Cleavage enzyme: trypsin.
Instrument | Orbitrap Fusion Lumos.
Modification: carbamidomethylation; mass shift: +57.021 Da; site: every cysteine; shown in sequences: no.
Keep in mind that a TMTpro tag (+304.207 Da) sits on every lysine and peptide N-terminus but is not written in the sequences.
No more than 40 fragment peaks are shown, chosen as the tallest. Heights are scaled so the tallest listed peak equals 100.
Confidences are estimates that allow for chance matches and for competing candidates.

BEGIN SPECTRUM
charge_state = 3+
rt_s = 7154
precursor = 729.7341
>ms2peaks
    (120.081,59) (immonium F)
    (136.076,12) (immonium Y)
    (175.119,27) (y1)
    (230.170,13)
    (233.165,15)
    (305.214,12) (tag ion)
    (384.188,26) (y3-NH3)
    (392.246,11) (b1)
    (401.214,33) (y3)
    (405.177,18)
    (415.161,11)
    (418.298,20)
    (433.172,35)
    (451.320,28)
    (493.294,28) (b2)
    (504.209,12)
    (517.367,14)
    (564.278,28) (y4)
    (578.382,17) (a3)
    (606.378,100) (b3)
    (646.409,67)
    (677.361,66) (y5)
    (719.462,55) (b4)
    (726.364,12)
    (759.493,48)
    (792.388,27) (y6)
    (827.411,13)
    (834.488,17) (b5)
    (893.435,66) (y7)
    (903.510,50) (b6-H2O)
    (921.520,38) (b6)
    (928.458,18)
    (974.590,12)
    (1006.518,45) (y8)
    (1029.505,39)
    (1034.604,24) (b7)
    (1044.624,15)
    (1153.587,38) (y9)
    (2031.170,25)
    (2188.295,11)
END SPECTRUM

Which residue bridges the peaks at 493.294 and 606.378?
The observed gap, 113.084, agrees with the residue mass of leucine or isoleucine (L/I), 113.084.

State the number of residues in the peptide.
Its length is 16 residues.

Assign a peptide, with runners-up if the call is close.
STLIN(deam)SLFLTDLYPER (prob. 99%)

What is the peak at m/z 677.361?
Assignment for m/z 677.361: y5, i.e. the last 5 residues (LYPER), charge 1+.

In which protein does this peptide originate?
Septin-2 (Septin2, P42208), residues 51 to 66.